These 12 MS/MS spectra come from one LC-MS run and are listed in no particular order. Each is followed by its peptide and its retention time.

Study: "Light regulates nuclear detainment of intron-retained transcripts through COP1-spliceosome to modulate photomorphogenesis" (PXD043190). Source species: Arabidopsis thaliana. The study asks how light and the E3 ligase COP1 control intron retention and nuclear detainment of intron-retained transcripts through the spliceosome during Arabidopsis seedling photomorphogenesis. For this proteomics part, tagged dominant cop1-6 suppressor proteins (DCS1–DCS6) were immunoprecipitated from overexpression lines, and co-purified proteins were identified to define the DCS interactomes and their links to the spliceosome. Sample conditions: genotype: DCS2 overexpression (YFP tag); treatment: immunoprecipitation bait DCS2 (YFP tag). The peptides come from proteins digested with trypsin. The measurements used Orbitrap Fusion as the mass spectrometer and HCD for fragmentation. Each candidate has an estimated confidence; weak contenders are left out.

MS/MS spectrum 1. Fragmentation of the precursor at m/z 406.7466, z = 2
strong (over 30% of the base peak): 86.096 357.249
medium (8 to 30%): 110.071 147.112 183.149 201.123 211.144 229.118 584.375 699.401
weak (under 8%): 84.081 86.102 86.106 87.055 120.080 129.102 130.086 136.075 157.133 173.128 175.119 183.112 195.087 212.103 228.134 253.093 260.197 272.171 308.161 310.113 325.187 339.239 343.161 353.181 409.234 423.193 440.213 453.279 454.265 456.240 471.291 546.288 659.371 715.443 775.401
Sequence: IDLNPIK
Probability: 0.98
Other contenders: none in contention
Fragment annotation: 147.11 -> y1, 260.20 -> y2, 357.25 -> y3, 471.29 -> y4, 584.38 -> y5, 699.40 -> y6, 229.12 -> b2, 456.24 -> b4, 129.10 -> y1-H2O, 130.09 -> y1-NH3, 339.24 -> y3-H2O, 453.28 -> y4-H2O, 454.27 -> y4-NH3, 201.12 -> a2, 183.15 -> internal PI-CO, 211.14 -> internal PI, 212.10 -> internal NP, 228.13 -> internal LN, 325.19 -> internal LNP, 343.16 -> internal DLN, 440.21 -> internal DLNP, 84.08 -> immonium K-NH3, 86.10 -> immonium L/I, 87.06 -> immonium N
Recorded at 54.0 min

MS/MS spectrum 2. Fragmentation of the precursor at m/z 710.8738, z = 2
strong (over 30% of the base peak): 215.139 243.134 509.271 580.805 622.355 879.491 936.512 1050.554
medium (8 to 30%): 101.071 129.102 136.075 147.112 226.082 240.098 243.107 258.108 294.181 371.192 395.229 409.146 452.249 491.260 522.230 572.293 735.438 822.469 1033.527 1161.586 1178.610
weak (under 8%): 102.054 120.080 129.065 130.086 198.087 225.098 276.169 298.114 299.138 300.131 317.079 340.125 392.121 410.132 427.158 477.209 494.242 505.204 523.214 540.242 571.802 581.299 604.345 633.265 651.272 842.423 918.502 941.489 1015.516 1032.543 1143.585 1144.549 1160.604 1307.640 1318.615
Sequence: LEQNGGSIIGGTFK
Probability: 0.99
Other contenders: none in contention
Fragment annotation: 147.11 -> y1, 294.18 -> y2, 395.23 -> y3, 452.25 -> y4, 509.27 -> y5, 622.36 -> y6, 735.44 -> y7, 822.47 -> y8, 879.49 -> y9, 936.51 -> y10, 1050.55 -> y11, 1178.61 -> y12, 243.13 -> b2, 371.19 -> b3, 129.10 -> y1-H2O, 130.09 -> y1-NH3, 276.17 -> y2-H2O, 491.26 -> y5-H2O, 604.35 -> y6-H2O, 918.50 -> y10-H2O, 1032.54 -> y11-H2O, 1033.53 -> y11-NH3, 1160.60 -> y12-H2O, 1161.59 -> y12-NH3, 580.81 -> y12-H2O^2, 581.30 -> y12-NH3^2, 215.14 -> a2, 240.10 -> internal EQ-H2O, 243.11 -> internal QN, 258.11 -> internal EQ, 300.13 -> internal QNG, 101.07 -> immonium Q, 102.05 -> immonium E, 120.08 -> immonium F
Recorded at 61.2 min

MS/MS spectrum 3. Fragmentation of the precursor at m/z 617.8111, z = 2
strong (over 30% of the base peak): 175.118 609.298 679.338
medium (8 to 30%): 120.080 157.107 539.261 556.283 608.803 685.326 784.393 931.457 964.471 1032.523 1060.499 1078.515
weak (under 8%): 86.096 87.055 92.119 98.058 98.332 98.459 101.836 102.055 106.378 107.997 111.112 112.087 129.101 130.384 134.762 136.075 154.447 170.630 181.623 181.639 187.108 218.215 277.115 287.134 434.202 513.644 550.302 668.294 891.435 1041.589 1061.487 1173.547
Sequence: RNLGDEVFER
Probability: 0.99
Other contenders: none in contention
Fragment annotation: 175.12 -> y1, 550.30 -> y4, 679.34 -> y5, 964.47 -> y8, 1078.52 -> y9, 556.28 -> b5, 685.33 -> b6, 784.39 -> b7, 931.46 -> b8, 1060.50 -> b9, 157.11 -> y1-H2O, 287.13 -> y2-NH3, 434.20 -> y3-NH3, 1061.49 -> y9-NH3, 539.26 -> b5-NH3, 668.29 -> b6-NH3, 608.80 -> parent-H2O^2, 609.30 -> parent-NH3^2, 277.12 -> internal FE, 86.10 -> immonium L/I, 87.06 -> immonium N, 102.06 -> immonium E, 112.09 -> immonium R-NH3, 120.08 -> immonium F
Recorded at 43.0 min

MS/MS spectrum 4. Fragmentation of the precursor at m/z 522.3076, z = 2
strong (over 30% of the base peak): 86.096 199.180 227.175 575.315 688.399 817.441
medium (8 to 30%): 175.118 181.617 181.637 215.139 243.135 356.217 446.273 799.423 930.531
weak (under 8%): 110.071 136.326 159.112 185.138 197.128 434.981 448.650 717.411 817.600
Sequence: LLEIEATVR
Probability: 0.99
Other contenders: none in contention
Fragment annotation: 175.12 -> y1, 446.27 -> y4, 575.32 -> y5, 688.40 -> y6, 817.44 -> y7, 930.53 -> y8, 227.18 -> b2, 356.22 -> b3, 799.42 -> y7-H2O, 199.18 -> a2, 215.14 -> internal LE-CO, 243.14 -> internal LE, 86.10 -> immonium L/I
Recorded at 64.7 min

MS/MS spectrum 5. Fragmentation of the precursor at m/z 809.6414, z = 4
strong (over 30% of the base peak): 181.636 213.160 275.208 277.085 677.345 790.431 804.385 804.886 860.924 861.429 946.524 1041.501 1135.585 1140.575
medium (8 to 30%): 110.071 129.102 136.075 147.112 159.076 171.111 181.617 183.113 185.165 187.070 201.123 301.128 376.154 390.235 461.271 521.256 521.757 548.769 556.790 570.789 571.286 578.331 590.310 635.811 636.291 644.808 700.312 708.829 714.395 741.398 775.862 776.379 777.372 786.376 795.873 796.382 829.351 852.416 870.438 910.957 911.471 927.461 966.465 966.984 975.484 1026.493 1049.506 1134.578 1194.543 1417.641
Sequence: VLVHEYEGNVM(+15.99)EVIGTGEEGMGVISEADKK
Probability: 0.99
Other contenders: none in contention
Fragment annotation: 147.11 -> y1, 275.21 -> y2, 390.24 -> y3, 461.27 -> y4, 590.31 -> y5, 677.35 -> y6, 790.43 -> y7, 946.52 -> y9, 1134.58 -> y11, 775.86 -> y15^2, 804.39 -> y16^2, 860.92 -> y17^2, 213.16 -> b2, 578.33 -> b5, 741.40 -> b6, 870.44 -> b7, 927.46 -> b8, 1041.50 -> b9, 521.26 -> b9^2, 1140.58 -> b10, 570.79 -> b10^2, 708.83 -> b12^2, 129.10 -> y1-H2O, 795.87 -> y16-NH3^2, 966.47 -> y19-NH3^2, 852.42 -> b7-H2O, 700.31 -> b12-NH3^2, 185.17 -> a2, 159.08 -> internal GT, 171.11 -> internal IG, 183.11 -> internal IS-H2O, 187.07 -> internal EG, 201.12 -> internal IS, 277.09 -> internal M(+15.99)E, 376.15 -> internal VM(+15.99)E, 110.07 -> immonium H, 136.08 -> immonium Y, 571.29 -> b10^2 13C, 796.38 -> y16-NH3^2 13C, 804.89 -> y16^2 13C
Recorded at 97.1 min

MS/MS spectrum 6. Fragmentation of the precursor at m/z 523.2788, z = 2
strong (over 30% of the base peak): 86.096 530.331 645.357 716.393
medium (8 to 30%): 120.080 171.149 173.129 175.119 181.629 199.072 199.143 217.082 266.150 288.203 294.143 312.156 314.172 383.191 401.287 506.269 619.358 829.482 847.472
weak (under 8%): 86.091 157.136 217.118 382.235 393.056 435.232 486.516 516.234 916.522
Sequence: ESLADELLR
Probability: 0.99
Other contenders: none in contention
Fragment annotation: 175.12 -> y1, 288.20 -> y2, 401.29 -> y3, 530.33 -> y4, 645.36 -> y5, 716.39 -> y6, 829.48 -> y7, 217.08 -> b2, 516.23 -> b5, 199.07 -> b2-H2O, 312.16 -> b3-H2O, 383.19 -> b4-H2O, 86.10 -> immonium L/I
Recorded at 82.0 min

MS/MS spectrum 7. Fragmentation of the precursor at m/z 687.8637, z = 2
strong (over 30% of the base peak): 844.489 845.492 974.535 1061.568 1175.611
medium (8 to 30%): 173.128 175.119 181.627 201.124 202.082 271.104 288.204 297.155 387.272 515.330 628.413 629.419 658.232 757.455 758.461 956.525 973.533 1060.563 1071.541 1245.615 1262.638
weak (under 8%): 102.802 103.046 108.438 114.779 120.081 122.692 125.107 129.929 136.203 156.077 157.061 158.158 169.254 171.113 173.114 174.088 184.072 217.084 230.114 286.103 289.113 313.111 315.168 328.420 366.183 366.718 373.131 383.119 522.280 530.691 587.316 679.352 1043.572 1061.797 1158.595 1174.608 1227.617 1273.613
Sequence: LSNSESEIQVLR
Probability: 0.99
Other contenders: none in contention
Fragment annotation: 175.12 -> y1, 288.20 -> y2, 387.27 -> y3, 515.33 -> y4, 628.41 -> y5, 757.46 -> y6, 844.49 -> y7, 973.53 -> y8, 1060.56 -> y9, 1174.61 -> y10, 201.12 -> b2, 315.17 -> b3, 297.16 -> b3-H2O, 173.13 -> a2, 679.35 -> parent-NH3^2, 271.10 -> internal SNS-H2O, 289.11 -> internal SNS
Recorded at 55.8 min

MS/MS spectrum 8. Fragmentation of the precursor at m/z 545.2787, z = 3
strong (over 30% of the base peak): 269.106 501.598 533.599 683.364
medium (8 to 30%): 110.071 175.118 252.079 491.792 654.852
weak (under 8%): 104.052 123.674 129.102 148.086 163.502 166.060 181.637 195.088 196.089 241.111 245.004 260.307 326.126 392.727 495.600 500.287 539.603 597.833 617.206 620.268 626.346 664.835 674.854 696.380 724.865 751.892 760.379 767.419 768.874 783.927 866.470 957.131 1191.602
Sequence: MHGGGPDVVAGRPLDR
Probability: 0.99
Other contenders: none in contention
Fragment annotation: 175.12 -> y1, 500.29 -> y4, 392.73 -> y7^2, 491.79 -> y9^2, 597.83 -> y11^2, 626.35 -> y12^2, 654.85 -> y13^2, 683.36 -> y14^2, 751.89 -> y15^2, 501.60 -> y15^3, 269.11 -> b2, 326.13 -> b3, 696.38 -> y6-NH3, 767.42 -> y7-NH3, 866.47 -> y8-NH3, 674.85 -> y14-NH3^2, 241.11 -> a2, 539.60 -> parent-NH3^3, 195.09 -> internal HG, 104.05 -> immonium M, 110.07 -> immonium H
Recorded at 33.8 min

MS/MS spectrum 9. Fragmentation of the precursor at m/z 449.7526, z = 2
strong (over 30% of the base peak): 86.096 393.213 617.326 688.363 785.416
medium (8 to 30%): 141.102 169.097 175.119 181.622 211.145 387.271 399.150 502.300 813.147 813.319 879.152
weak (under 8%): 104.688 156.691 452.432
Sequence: LPADDVLR
Probability: 0.99
Other contenders: none in contention
Fragment annotation: 175.12 -> y1, 387.27 -> y3, 502.30 -> y4, 617.33 -> y5, 688.36 -> y6, 785.42 -> y7, 393.21 -> y7^2, 211.15 -> b2, 141.10 -> internal PA-CO, 169.10 -> internal PA, 399.15 -> internal PADD, 86.10 -> immonium L/I
Recorded at 45.7 min

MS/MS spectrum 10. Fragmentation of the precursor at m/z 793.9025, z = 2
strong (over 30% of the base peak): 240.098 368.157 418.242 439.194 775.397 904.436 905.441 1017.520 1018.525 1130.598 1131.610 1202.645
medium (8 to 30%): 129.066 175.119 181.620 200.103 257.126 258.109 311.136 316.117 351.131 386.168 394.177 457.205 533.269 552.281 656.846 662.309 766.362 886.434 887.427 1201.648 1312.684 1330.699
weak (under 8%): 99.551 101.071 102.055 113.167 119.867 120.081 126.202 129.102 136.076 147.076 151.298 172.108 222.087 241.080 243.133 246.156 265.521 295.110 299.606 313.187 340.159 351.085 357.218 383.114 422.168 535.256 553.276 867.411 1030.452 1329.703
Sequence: EQQALLELEDTAAR
Probability: 0.99
Other contenders: none in contention
Fragment annotation: 175.12 -> y1, 246.16 -> y2, 418.24 -> y4, 533.27 -> y5, 662.31 -> y6, 775.40 -> y7, 904.44 -> y8, 1017.52 -> y9, 1130.60 -> y10, 1201.65 -> y11, 1329.70 -> y12, 258.11 -> b2, 386.17 -> b3, 457.21 -> b4, 886.43 -> y8-H2O, 1312.68 -> y12-NH3, 656.85 -> y12-NH3^2, 240.10 -> b2-H2O, 241.08 -> b2-NH3, 368.16 -> b3-H2O, 439.19 -> b4-H2O, 552.28 -> b5-H2O, 102.06 -> a1, 172.11 -> internal QA-CO, 200.10 -> internal QA, 243.13 -> internal LE, 257.13 -> internal QQ, 313.19 -> internal QAL, 101.07 -> immonium Q, 905.44 -> y8 13C
Recorded at 78.1 min

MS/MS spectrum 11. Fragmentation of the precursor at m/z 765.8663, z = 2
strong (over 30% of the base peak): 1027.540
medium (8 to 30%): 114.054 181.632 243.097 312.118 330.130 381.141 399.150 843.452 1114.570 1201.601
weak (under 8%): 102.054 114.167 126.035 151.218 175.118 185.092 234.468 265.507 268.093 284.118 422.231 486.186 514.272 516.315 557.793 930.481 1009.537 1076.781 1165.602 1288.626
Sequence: (+42.01)-AESSSPSPTEEIVR
Probability: 0.99
Other contenders: none in contention
Fragment annotation: 175.12 -> y1, 516.32 -> y4, 843.45 -> y7, 422.23 -> y7^2, 930.48 -> y8, 1027.54 -> y9, 514.27 -> y9^2, 1114.57 -> y10, 557.79 -> y10^2, 1201.60 -> y11, 1288.63 -> y12, 114.05 -> b1, 243.10 -> b2, 330.13 -> b3, 1009.54 -> y9-H2O, 312.12 -> b3-H2O, 399.15 -> b4-H2O, 486.19 -> b5-H2O, 185.09 -> internal SP, 102.05 -> immonium E
Recorded at 60.1 min

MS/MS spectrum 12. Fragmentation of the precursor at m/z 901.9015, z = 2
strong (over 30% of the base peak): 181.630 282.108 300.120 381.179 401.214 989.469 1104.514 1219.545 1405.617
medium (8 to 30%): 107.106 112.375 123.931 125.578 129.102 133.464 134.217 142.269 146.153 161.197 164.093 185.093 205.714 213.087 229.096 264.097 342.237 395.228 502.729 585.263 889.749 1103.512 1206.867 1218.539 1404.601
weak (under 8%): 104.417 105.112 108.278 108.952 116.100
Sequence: DPSVWDNPSQFEPER
Probability: 0.99
Other contenders: none in contention
Fragment annotation: 401.21 -> y3, 989.47 -> y8, 1103.51 -> y9, 1218.54 -> y10, 213.09 -> b2, 300.12 -> b3, 585.26 -> b5, 282.11 -> b3-H2O, 381.18 -> b4-H2O, 185.09 -> a2
Recorded at 83.6 min